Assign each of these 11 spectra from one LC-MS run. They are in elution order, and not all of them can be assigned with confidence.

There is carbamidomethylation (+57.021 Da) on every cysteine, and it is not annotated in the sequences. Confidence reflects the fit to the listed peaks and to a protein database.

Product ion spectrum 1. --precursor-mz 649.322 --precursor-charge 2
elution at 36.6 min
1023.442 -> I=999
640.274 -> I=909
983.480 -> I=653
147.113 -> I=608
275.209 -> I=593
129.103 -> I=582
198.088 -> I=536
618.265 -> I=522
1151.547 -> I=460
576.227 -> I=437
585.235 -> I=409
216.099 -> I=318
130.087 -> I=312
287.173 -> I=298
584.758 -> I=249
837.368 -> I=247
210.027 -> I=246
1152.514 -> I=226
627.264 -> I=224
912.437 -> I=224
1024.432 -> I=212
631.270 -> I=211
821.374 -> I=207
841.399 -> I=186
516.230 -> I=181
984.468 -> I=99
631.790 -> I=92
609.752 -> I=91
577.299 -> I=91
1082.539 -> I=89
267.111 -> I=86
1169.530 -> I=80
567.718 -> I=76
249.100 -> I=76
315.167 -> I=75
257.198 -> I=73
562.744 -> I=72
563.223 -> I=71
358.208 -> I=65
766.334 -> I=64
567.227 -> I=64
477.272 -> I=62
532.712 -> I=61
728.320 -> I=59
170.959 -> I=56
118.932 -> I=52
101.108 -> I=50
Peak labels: y1 +K 147.113, y2 +K 275.209, y4 +SD 477.272, y6 +ND[Cation:Na] 728.320, y7 +L 841.399, y8 +A 912.437, y9 +A 983.480, y10 +V 1082.539, y11 2+ +A 577.299, b3 +GSA 216.099, b4 +V 315.167, b9 821.374, b11 +SD 1023.442, b12 +K 1151.547, y1-H2O 129.103, y1-NH3 130.087, y2-H2O 257.198, b3-H2O 198.088, a4 287.173, immonium K 101.108
Sequence: GSAVAALNDSDKK with a sodium ion in place of a proton (+21.982 Da); the site is not settled
How sure: 90%
Observed mass: 1296.629 Da

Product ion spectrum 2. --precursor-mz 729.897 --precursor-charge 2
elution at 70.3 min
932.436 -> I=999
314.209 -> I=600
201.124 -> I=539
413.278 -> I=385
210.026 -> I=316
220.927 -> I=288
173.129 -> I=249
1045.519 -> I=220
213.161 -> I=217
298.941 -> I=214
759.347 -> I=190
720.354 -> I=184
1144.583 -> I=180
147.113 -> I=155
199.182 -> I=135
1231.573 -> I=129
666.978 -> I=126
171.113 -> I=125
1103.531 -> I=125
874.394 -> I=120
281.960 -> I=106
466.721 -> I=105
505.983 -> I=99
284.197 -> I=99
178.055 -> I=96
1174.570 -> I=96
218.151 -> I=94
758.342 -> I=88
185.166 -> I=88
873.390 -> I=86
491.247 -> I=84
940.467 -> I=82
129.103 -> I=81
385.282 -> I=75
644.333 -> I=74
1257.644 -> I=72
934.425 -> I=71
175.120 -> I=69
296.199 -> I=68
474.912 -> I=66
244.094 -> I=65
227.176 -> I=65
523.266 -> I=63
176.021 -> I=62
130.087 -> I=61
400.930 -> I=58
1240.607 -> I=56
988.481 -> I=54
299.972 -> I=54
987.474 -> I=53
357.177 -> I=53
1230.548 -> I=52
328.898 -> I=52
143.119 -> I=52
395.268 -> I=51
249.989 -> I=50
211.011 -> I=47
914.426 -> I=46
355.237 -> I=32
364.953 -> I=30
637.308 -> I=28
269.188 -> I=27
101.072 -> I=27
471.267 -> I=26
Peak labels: y1 +K 147.113, y4 +SQE 491.247, y6 +TQ 720.354, y8 +PD 932.436, y8 2+ 466.721, y9 +I 1045.519, y9 2+ 523.266, y10 +V 1144.583, b2 +TV 201.124, b3 +I 314.209, b4 +V 413.278, y1-H2O 129.103, y1-NH3 130.087, y8-H2O 914.426, b3-H2O 296.199, b4-H2O 395.268, a2 173.129, a4 385.282, int(VI-CO) 185.166, int(VI) 213.161, immonium Q 101.072
Sequence: TVIVIPDTQSQEK at M+1
How sure: 99%
Cleavages seen: 7 of 12
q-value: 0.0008
Observed mass: 1457.779 Da (M+1 peak)

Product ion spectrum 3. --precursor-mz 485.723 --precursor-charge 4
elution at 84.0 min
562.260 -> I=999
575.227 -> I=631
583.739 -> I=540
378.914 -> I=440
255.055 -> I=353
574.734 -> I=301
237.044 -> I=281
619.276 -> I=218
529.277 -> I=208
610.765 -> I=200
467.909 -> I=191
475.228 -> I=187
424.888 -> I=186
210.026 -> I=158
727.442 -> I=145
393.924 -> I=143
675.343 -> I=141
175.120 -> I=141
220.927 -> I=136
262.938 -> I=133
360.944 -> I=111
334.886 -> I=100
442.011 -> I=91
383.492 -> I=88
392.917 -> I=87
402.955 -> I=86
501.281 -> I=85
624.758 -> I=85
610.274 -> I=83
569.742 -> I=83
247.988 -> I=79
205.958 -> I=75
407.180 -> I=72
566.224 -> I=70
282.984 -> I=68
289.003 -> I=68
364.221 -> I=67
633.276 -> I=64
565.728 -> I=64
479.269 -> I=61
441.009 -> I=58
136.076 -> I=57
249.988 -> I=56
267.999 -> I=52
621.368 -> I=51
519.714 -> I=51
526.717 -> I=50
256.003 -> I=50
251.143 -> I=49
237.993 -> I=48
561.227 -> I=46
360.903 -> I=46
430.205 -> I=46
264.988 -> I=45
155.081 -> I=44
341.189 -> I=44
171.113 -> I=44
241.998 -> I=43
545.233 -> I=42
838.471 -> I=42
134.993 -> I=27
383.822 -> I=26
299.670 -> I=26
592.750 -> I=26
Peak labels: y1 +R 175.120, y4 +GNE 475.228, y5 +S 562.260, y6 +I 675.343, y10 2+ 592.750, y5-NH3 545.233, y10-H2O 2+ 583.739
Sequence: QAIADSGLEENVISGNER, carrying a calcium ion in place of two protons (+37.947 Da) at an undetermined site
How sure: 40%
Observed mass: 1938.863 Da

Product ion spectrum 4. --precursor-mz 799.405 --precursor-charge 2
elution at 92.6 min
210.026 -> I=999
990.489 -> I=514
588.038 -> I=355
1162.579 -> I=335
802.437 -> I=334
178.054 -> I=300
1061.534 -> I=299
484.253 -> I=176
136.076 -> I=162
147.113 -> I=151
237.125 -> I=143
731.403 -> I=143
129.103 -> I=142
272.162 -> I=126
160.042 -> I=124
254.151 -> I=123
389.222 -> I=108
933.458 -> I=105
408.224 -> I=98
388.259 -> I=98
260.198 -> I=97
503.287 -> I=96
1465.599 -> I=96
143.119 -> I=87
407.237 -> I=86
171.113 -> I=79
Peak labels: y1 +K 147.113, y2 +I 260.198, y4 +AG 388.259, y5 +D 503.287, y7 +LD 731.403, y8 +A 802.437, y9 +M 933.458, y10 +G 990.489, y11 +A 1061.534, y12 +T 1162.579, b2 +LG 171.113, b3 +T 272.162, y1-H2O 129.103, b3-H2O 254.151, a2 143.119, immonium Y 136.076
Sequence: LGTYTAGMALDDAGIK at M+1
How sure: 99%
Cleavages seen: 12 of 15
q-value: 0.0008
Observed mass: 1596.795 Da (M+1 peak)

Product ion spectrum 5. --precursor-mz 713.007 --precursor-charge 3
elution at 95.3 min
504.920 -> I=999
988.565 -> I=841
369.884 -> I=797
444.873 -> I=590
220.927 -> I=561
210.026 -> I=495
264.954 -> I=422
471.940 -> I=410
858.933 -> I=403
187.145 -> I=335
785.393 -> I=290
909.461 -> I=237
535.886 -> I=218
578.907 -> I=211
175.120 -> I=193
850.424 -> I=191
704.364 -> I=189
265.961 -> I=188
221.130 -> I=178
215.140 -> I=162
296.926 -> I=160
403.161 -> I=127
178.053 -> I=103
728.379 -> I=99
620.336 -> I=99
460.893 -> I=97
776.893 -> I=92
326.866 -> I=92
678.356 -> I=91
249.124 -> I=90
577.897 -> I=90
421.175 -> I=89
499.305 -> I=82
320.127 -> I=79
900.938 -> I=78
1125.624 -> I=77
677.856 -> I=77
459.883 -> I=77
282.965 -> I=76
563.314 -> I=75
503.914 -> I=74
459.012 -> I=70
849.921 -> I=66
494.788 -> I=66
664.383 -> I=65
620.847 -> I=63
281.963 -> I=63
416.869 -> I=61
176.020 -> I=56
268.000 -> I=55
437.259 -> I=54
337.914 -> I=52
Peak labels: y1 +R 175.120, y3 +YV 437.259, y5 +NI 664.383, y8 +PVQ 988.565, y8 2+ 494.788, y9 +H 1125.624, y9 2+ 563.314, y10 2+ +N 620.336, y11 2+ +N[Deamidated] 677.856, y12 2+ +T 728.379, y13 2+ +N 785.393, y14 2+ +F 858.933, y15 2+ +T 909.461, b3 +GDF 320.127, b4 +T 421.175, y13-NH3 2+ 776.893, y14-H2O 2+ 849.921, y14-NH3 2+ 850.424, y15-NH3 2+ 900.938, b4-H2O 403.161, y11 2+ M+1 678.356
Sequence: GDFTFNTN[Deamidated]NHPVQNIYVR
How sure: 75%
Competing matches: GDFTFNTNN[Deamidated]HPVQNIYVR 20%
Same sequence; the site is what is uncertain.
Observed mass: 2135.999 Da

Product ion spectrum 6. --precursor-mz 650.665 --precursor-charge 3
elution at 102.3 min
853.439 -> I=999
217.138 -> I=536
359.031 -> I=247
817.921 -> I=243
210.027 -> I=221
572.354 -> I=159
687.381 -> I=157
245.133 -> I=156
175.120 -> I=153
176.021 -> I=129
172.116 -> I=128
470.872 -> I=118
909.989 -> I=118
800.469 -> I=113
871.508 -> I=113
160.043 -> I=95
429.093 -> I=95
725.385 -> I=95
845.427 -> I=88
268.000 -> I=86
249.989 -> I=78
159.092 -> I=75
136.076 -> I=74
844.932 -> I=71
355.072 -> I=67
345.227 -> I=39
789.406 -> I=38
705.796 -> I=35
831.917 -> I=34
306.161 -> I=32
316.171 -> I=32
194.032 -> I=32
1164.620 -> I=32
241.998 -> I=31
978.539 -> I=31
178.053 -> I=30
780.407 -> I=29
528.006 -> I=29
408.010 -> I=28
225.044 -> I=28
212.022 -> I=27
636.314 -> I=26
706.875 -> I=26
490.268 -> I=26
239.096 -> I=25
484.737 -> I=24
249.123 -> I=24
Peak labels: none
Sequence: no confident match
Observed mass: 1948.973 Da

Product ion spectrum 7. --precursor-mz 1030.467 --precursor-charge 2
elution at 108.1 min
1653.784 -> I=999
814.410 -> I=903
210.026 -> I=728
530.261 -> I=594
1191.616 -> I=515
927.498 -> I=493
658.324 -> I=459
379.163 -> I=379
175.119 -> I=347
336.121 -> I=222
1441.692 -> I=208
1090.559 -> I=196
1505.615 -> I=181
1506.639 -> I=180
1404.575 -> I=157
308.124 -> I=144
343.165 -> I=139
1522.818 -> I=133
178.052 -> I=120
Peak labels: y1 +R 175.119, y4 +PEE 530.261, y5 +Q 658.324, y7 +GV 814.410, y8 +L 927.498, y9 +Y 1090.559, y10 +T 1191.616, y12 +SY 1441.692, y14 +PD 1653.784, b3 +N[Deamidated]GY 336.121, a3 308.124
Sequence: N[Deamidated]GYAPDSYTYLGVQPEER
How sure: 90%
Cleavages seen: 10 of 17
Observed mass: 2058.919 Da

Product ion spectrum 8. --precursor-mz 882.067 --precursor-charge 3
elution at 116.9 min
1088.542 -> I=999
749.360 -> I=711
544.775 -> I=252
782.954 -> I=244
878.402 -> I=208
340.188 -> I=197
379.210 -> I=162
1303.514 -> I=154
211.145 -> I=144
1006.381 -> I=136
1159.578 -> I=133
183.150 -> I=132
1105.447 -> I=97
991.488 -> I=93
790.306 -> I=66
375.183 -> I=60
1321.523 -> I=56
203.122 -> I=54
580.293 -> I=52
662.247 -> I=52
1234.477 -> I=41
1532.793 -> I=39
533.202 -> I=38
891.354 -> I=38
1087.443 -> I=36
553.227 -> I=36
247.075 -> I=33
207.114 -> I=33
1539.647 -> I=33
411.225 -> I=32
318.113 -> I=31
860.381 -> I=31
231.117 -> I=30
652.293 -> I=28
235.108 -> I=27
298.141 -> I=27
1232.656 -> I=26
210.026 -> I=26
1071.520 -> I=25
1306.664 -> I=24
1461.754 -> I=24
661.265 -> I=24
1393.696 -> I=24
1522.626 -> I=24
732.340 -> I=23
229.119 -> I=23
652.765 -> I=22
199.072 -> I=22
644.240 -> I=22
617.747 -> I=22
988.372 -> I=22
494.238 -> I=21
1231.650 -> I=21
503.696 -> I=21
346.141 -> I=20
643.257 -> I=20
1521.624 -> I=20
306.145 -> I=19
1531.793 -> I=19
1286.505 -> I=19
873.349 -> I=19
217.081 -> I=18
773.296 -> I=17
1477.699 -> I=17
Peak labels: y3 +GFR 379.210, y4 +D 494.238, y7 +PSA 749.360, y7 2+ 375.183, y8 +E 878.402, y9 +L 991.488, b2 +MD 247.075, b3 +A 318.113, b5 +SQ 533.202, b6 +E 662.247, b7 +Q 790.306, b8 +T 891.354, b9 +D 1006.381, b10 +V 1105.447, b12 +ES 1321.523, y7-NH3 732.340, b6-H2O 644.240, b8-H2O 873.349, b9-H2O 988.372, b10-H2O 1087.443, b12-H2O 1303.514, b14-H2O 1521.624, int(TD-H2O) 199.072, int(SF-CO) 207.114, int(TD) 217.081, int(VE) 229.119, int(SF) 235.108, int(SFA) 306.145, int(LEP) 340.188, b14-H2O M+1 1522.626
Sequence: MDASQEQTDVESFAP[Oxidation]LEPSADGFR at M+1
How sure: 90%
Cleavages seen: 14 of 23
Observed mass: 2643.179 Da (M+1 peak)

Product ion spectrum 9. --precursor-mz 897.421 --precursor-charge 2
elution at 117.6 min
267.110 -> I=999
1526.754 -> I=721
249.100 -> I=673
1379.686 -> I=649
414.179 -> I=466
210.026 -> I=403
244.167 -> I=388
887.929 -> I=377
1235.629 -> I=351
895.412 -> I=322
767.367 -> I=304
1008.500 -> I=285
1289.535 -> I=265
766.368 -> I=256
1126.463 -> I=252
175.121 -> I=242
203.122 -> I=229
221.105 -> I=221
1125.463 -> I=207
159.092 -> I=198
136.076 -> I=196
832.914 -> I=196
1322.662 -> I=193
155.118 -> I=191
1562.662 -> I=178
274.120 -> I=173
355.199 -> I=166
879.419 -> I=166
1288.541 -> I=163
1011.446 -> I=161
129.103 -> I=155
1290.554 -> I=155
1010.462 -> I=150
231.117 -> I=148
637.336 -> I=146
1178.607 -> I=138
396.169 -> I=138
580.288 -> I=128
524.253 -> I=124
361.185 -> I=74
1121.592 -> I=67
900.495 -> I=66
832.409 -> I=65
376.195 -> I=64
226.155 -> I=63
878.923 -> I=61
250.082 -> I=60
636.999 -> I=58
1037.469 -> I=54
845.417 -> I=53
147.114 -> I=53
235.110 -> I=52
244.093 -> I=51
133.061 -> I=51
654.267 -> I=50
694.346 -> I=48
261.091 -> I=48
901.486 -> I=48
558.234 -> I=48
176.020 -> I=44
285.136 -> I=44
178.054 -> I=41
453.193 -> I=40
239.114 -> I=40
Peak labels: y1 +R 175.121, y3 +GE 361.185, y4 +Y 524.253, y5 +I 637.336, y6 +E 766.368, y7 +E 895.412, y8 +L 1008.500, y9 +L 1121.592, y10 +G 1178.607, y11 +G 1235.629, y12 +S 1322.662, y13 +G 1379.686, y14 +F 1526.754, y15 2+ +H 832.409, b2 +EH 267.110, b3 +F 414.179, b5 +GS 558.234, b2-H2O 249.100, b3-H2O 396.169, b4-H2O 453.193, b7-H2O 654.267, a2 239.114, prec-H2O 2+ 887.929, int(HF) 285.136, immonium Y 136.076, y6 M+1 767.367, y15 2+ M+1 832.914
Sequence: EHFGSGGLLEEIYGER at M+1
How sure: 90%
Cleavages seen: 14 of 15
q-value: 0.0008
Observed mass: 1792.827 Da (M+1 peak)

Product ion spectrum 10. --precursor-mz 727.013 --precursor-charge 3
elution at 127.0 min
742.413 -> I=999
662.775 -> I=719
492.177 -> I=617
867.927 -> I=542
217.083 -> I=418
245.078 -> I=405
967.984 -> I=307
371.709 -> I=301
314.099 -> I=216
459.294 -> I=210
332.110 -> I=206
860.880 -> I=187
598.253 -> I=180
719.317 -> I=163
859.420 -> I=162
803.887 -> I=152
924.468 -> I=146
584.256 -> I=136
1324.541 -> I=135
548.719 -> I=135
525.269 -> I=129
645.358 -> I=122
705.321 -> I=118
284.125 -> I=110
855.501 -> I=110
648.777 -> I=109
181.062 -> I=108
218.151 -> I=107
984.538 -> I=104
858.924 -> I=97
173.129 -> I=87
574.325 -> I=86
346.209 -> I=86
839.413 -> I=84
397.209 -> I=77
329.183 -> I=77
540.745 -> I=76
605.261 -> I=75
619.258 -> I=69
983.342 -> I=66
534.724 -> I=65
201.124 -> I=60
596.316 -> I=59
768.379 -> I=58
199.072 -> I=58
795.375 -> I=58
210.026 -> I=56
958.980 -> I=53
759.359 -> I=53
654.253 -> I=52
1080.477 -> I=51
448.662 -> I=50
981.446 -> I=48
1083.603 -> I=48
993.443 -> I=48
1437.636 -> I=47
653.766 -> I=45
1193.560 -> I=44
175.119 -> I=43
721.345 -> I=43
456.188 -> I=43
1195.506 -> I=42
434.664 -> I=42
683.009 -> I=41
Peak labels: y2 +AK 218.151, y3 +Q 346.209, y4 +L 459.294, y5 +D 574.325, y6 +A 645.358, y7 +P 742.413, y7 2+ 371.709, y8 +I 855.501, y9 +E 984.538, y10 +V 1083.603, y13 2+ +WD[Cation:Ca]I 768.379, y14 2+ +A 803.887, y15 2+ +A 839.413, y16 2+ +G 867.927, y17 2+ +L 924.468, y18 2+ +S 967.984, b2 +DE 245.078, b3 +S 332.110, b9 983.342, b11 +IV 1195.506, b12 +E 1324.541, b13 +I 1437.636, y2-NH3 201.124, y3-NH3 329.183, y14-NH3 2+ 795.375, y16-H2O 2+ 858.924, y16-NH3 2+ 859.420, y18-H2O 2+ 958.980, b3-H2O 314.099, a2 217.083, prec-NH3 3+ 721.345, int(PAD) 284.125, int(IPAD) 397.209, int(PADLQ) 525.269
Sequence: DESLGAAWDIVEIPADLQAK plus a calcium ion in place of two protons (+37.947 Da), site not determined
How sure: 90%
Observed mass: 2178.017 Da

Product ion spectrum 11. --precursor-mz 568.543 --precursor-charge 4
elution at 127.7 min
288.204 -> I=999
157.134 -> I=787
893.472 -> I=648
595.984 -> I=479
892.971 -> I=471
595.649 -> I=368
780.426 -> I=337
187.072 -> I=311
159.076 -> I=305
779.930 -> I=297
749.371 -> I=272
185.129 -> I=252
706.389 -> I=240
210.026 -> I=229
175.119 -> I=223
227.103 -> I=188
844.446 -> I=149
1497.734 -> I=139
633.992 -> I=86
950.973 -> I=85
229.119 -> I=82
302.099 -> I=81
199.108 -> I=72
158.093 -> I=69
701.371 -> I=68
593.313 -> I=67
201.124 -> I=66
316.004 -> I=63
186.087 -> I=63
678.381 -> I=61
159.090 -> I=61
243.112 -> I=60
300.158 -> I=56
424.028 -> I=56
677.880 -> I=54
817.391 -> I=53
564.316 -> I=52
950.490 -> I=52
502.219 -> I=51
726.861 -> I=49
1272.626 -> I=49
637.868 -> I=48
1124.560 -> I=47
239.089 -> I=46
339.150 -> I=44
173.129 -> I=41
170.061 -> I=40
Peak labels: y1 +R 175.119, y2 +L 288.204, y10 2+ 677.880, y11 2+ +G 706.389, y12 2+ +F 779.930, y13 2+ +E 844.446, y14 2+ +P 892.971, y14 3+ 595.649, y15 2+ +D 950.490, y15 3+ 633.992, b2 +AL 185.129, b3 +D 300.158, y1-NH3 158.093, a2 157.134, int(DA-CO) 159.076, int(DA) 187.072, int(PE-CO) 199.108, int(LD-CO) 201.124, int(PE) 227.103, int(LD) 229.119, int(DAD) 302.099, immonium W 159.090, y14 3+ M+1 595.984, y10 2+ M+1 678.381, y12 2+ M+1 780.426, y14 2+ M+1 893.472
Sequence: ALDADPEFGHYRPWVLDLR at M+1
How sure: 99%
Cleavages seen: 10 of 18
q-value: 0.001
Observed mass: 2270.143 Da (M+1 peak)

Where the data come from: The digesting enzyme was trypsin. Tandem mass spectra were obtained on Q Exactive.